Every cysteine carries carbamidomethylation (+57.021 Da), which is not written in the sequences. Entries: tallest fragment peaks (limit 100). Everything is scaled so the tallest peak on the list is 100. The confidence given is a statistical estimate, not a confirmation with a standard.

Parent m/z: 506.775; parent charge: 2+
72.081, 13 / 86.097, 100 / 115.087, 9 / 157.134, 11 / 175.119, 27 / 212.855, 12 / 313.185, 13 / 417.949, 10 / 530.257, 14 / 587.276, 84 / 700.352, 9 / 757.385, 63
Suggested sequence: AALGIGPEER
Assignment confidence: 0.99
Modifications: none
Order not shown by the fragments: A1-L3, P7-E9
Peak assignments:
L/I immonium 86.097
y5+ 587.276
y7+ 757.385
y1+ 175.119
y4+ 530.257
b4+ 313.185
y6+ 700.352
a2+ 115.087

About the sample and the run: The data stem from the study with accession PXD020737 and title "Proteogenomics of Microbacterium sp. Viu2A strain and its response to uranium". The sample derives from Microbacterium sp. Sample details: strain: Viu2A. Proteolysis: trypsin. The instrument was Q Exactive HF.